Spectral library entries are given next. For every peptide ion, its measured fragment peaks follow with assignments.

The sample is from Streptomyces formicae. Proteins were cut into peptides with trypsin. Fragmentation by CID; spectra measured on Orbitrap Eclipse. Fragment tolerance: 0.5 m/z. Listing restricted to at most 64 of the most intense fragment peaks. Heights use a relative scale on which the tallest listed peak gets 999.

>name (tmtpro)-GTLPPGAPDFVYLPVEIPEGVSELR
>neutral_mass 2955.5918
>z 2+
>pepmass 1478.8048
ProductMz | abundance | Annotation
463.25 | 100 | b2
532.20 | 34 | 
548.31 | 66 | a3
549.33 | 32 | 
558.29 | 66 | b3-H2O
576.38 | 319 | b3
577.29 | 105 | b3 isotope
660.34 | 40 | y6
673.37 | 36 | b4
886.43 | 417 | y8
887.02 | 40 | 
887.49 | 175 | 
898.47 | 301 | b7
899.49 | 176 | b7 isotope
999.53 | 220 | y9
1000.47 | 108 | y9 isotope
1057.46 | 145 | 
1058.43 | 121 | 
1110.57 | 112 | b9
1111.49 | 107 | 
1128.48 | 75 | y10
1170.53 | 36 | 
1191.05 | 187 | 
1191.56 | 999 | y22 2+
1192.09 | 397 | 
1193.03 | 32 | 
1207.10 | 33 | 
1248.08 | 33 | y23 2+
1258.57 | 34 | 
1307.63 | 40 | y12-NH3
1324.66 | 830 | y12
1325.04 | 37 | 
1325.66 | 911 | 
1326.34 | 53 | 
1326.76 | 149 | 
1356.72 | 132 | b11
1357.69 | 97 | b11 isotope
1364.76 | 40 | 
1387.89 | 36 | 
1437.73 | 149 | y13
1438.82 | 230 | 
1495.54 | 32 | 
1496.83 | 31 | 
1519.78 | 200 | b12
1520.76 | 135 | b12 isotope
1600.80 | 137 | y14
1601.82 | 272 | 
1602.19 | 32 | 
1602.74 | 77 | 
1605.82 | 32 | 
1632.86 | 321 | b13
1633.49 | 61 | 
1633.89 | 562 | 
1634.78 | 95 | 
1635.36 | 32 | 
1699.82 | 73 | y15
1700.97 | 56 | y15 isotope
1830.05 | 71 | y16-NH3
1831.11 | 37 | y16-NH3 isotope
1846.90 | 192 | y16
1847.91 | 320 | 
1848.90 | 150 | 
1957.91 | 77 | b16
1958.93 | 111 | b16 isotope
//
Est. probability: 99%

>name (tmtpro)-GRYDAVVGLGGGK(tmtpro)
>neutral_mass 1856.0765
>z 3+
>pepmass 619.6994
ProductMz | abundance | Annotation
350.20 | 77 | 
398.76 | 618 | b4 2+
399.32 | 85 | 
434.31 | 82 | y1-NH3 or b5 2+
451.36 | 266 | y1
483.83 | 230 | b6 2+
508.41 | 257 | y2
519.33 | 151 | 
520.37 | 236 | 
533.43 | 608 | b7 2+
561.85 | 835 | b8 2+
562.45 | 271 | 
565.41 | 494 | y3
566.52 | 140 | y3 isotope
567.31 | 116 | 
575.34 | 106 | 
584.61 | 199 | 
585.06 | 98 | 
586.45 | 90 | 
591.43 | 157 | 
593.54 | 232 | 
598.13 | 91 | 
598.64 | 96 | 
599.11 | 133 | 
601.47 | 96 | 
601.94 | 75 | 
602.40 | 71 | 
604.57 | 571 | 
605.78 | 76 | 
607.46 | 78 | 
608.00 | 123 | 
610.81 | 392 | 
613.71 | 94 | prec-H2O 3+
622.41 | 131 | y4
623.41 | 92 | 
641.49 | 72 | 
647.09 | 729 | b10 2+
675.43 | 205 | b11 2+
676.03 | 123 | 
703.86 | 106 | b12 2+
704.45 | 83 | 
735.54 | 122 | y5
736.49 | 90 | 
777.29 | 75 | 
792.54 | 335 | y6
793.50 | 103 | y6 isotope
814.50 | 126 | 
814.95 | 69 | 
848.95 | 999 | 
849.54 | 763 | 
849.99 | 384 | 
850.45 | 909 | b5-NH3
850.95 | 900 | 
851.44 | 748 | 
851.92 | 697 | 
852.45 | 230 | 
863.46 | 82 | 
864.00 | 73 | 
891.64 | 93 | y7
966.54 | 109 | b6
1061.64 | 240 | y9
1062.62 | 112 | y9 isotope
1065.61 | 147 | b7
1122.60 | 139 | b8
//
Est. probability: 99%

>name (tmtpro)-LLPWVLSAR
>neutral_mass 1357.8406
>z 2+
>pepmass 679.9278
ProductMz | abundance | Annotation
389.20 | 144 | 
390.33 | 122 | 
417.27 | 102 | 
418.33 | 387 | b1
451.29 | 232 | 
452.25 | 58 | 
457.28 | 91 | 
531.38 | 556 | b2
545.32 | 122 | y5
545.88 | 136 | 
548.38 | 202 | 
565.36 | 266 | 
566.39 | 114 | 
580.43 | 50 | 
594.86 | 150 | 
595.49 | 357 | 
597.20 | 55 | 
599.42 | 104 | 
606.48 | 999 | 
613.44 | 188 | 
619.33 | 930 | 
619.91 | 233 | 
623.32 | 314 | 
630.78 | 72 | 
636.24 | 93 | 
639.35 | 59 | 
644.38 | 309 | 
644.81 | 250 | 
645.30 | 238 | 
659.04 | 57 | 
661.57 | 66 | 
662.30 | 107 | 
665.26 | 59 | 
665.79 | 61 | 
668.14 | 56 | 
671.00 | 388 | prec-H2O 2+
736.35 | 79 | 
737.04 | 489 | 
749.46 | 97 | 
814.54 | 141 | b4
828.52 | 625 | y7
829.40 | 58 | y7 isotope
913.63 | 155 | b5
941.61 | 572 | y8
942.52 | 566 | 
943.55 | 103 | 
1026.73 | 152 | b6
1054.72 | 76 | 
1088.63 | 146 | 
1127.68 | 73 | 
1129.67 | 125 | 
1162.64 | 118 | 
1166.68 | 56 | b8-H2O
1184.71 | 55 | b8
1197.71 | 59 | 
1198.75 | 861 | 
1199.74 | 462 | 
1200.73 | 370 | 
1201.78 | 468 | 
1202.71 | 277 | 
1203.74 | 402 | 
1204.77 | 419 | 
1227.78 | 53 | 
1228.79 | 61 | 
//
Est. probability: 99%